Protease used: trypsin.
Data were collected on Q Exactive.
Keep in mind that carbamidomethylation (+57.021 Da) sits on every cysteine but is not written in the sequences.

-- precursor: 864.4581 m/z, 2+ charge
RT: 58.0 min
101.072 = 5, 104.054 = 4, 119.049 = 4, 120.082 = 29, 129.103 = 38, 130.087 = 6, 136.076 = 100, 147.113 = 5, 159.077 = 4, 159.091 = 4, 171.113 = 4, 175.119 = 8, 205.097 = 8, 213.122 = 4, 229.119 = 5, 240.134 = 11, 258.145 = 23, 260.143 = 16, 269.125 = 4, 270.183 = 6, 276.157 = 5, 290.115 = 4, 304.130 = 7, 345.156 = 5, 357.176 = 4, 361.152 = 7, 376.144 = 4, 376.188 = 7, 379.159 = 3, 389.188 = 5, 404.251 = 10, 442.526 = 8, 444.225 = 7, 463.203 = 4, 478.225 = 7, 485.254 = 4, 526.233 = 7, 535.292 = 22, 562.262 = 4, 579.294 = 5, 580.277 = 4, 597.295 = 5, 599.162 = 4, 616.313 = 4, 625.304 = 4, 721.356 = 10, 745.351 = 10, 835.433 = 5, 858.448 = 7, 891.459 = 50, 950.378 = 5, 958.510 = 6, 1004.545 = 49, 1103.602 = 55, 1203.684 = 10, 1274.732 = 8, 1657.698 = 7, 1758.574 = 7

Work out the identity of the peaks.
104.054 → Imm-M
120.082 → Imm-F
129.103 → y1-H2O
130.087 → y1-NH3
136.076 → Imm-Y
147.113 → y1
159.077 → internal-SA
171.113 → internal-AV
205.097 → b2
258.145 → y2-H2O
260.143 → internal-MK
270.183 → internal-AVV
276.157 → y2
357.176 → internal-GLGE
379.159 → internal-GYSA
389.188 → internal-EMK
404.251 → y3
526.233 → b5
535.292 → y4
625.304 → b6
721.356 → y6
891.459 → y8
1004.545 → y9
1103.602 → y10

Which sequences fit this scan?
FGYSAVVLGLGEMKEK
Posterior probability: 99%
Lower-ranked matches: none

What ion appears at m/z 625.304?
m/z 625.304 = b6; the first 6 residues (FGYSAV), charge 1+.

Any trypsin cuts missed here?
Cleavage did not occur after K14; the total is 1.

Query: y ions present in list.
y1, y2, y3, y4, y6, y8, y9 and y10.